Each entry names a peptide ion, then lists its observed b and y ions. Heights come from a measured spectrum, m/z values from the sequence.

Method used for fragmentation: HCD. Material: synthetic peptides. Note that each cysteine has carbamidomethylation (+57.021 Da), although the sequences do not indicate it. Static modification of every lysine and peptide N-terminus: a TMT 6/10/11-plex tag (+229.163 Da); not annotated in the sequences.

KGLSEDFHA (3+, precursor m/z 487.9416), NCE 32
227.114 9 y2+
374.182 5 y3+
379.270 2 b3++
422.786 2 b4++
487.308 5 b5++
544.821 100 b6++
618.355 29 b7++

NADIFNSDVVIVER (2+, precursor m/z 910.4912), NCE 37
175.119 52 y1+
304.162 8 y2+
344.213 37 b1+
403.230 10 y3+
415.250 16 b2+
516.314 8 y4+
530.277 100 b3+
615.382 13 y5+
643.361 41 b4+
714.451 54 y6+
790.430 22 b5+
829.478 7 y7+
904.473 9 b6+
916.510 8 y8+
991.505 3 b7+
1030.553 10 y9+
1106.532 41 b8+
1177.621 19 y10+
1205.600 14 b9+
1290.705 30 y11+
1304.668 11 b10+
1405.732 8 y12+
1417.752 3 b11+
1476.769 8 y13+
1516.821 1 b12+

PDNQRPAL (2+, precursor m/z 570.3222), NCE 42
132.102 13 y1+
203.139 5 y2+
300.192 48 y3+
420.730 66 b5++
442.250 100 b2+
456.293 7 y4+
469.256 7 b6++
504.775 8 b7++
556.293 35 b3+
584.352 12 y5+
684.351 32 b4+
698.394 83 y6+
813.421 9 y7+

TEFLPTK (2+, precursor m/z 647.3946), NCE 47
331.218 30 b1+
376.276 48 y1+
460.260 100 b2+
477.323 11 y2+
574.376 54 y3+
607.329 50 b3+
687.460 7 y4+
720.413 11 b4+
834.529 1 y5+

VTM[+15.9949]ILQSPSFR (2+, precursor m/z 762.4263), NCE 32
175.119 42 y1+
322.187 5 y2+
329.239 100 b1+
409.219 2 y3+
430.286 29 b2+
506.272 29 y4+
577.322 14 b3+
593.304 22 y5+
690.406 20 b4+
803.490 16 b5+
834.447 36 y7+
931.548 17 b6+
947.531 24 y8+
1018.580 17 b7+
1094.566 5 y9+
1195.614 24 y10+
1202.665 3 b9+
1349.734 5 b10+

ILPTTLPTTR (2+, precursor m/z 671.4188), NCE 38
175.119 24 y1+
276.167 4 y2+
343.254 100 b1+
377.214 2 y3+
395.227 4 y7++
443.753 2 y8++
456.338 63 b2+
474.267 13 y4+
587.351 4 y5+
654.439 4 b4+
688.399 3 y6+
755.486 15 b5+
789.446 3 y7+
868.570 10 b6+
886.499 48 y8+
999.583 24 y9+
1167.719 2 b9+

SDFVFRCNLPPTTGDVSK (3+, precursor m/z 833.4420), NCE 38
317.202 17 b1+
376.276 71 y1+
432.229 95 b2+
463.308 73 y2+
491.271 19 b6++
517.290 15 y8++
562.376 100 y3+
565.816 87 y9++
571.287 12 b7++
579.298 36 b3+
628.308 91 b8++
677.403 19 y4+
678.366 65 b4+
679.380 15 y11++
684.850 45 b9++
733.377 31 b10++
734.425 39 y5+
781.903 7 b11++
825.434 27 b5+
832.427 10 b12++
835.472 36 y6+
882.951 7 b13++
910.980 4 y14++
911.461 9 b14++
936.520 27 y7+
968.975 43 b15++
981.536 6 b6+
1033.573 63 y8+
1034.048 26 y16++
1062.025 4 b17++
1130.625 66 y9+
1141.566 4 b7+
1255.609 12 b8+
1368.693 16 b9+

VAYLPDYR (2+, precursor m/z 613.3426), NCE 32
175.119 8 y1+
329.239 10 b1+
338.182 100 y2+
400.276 9 b2+
550.262 2 y4+
563.339 20 b3+
663.346 2 y5+
676.423 27 b4+
826.409 3 y6+
888.503 68 b6+
897.446 11 y7+
1051.566 2 b7+

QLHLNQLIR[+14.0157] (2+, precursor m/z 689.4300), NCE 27
189.135 100 y1+
302.219 7 y2+
358.229 85 b1+
415.303 7 y3+
418.253 8 b5++
471.313 62 b2+
482.282 53 b6++
538.824 97 b7++
543.361 7 y4+
595.366 44 b8++
608.372 35 b3+
657.404 44 y5+
721.456 21 b4+
770.488 29 y6+
835.499 7 b5+
907.547 52 y7+
1020.631 43 y8+
1076.641 13 b7+
1189.725 30 b8+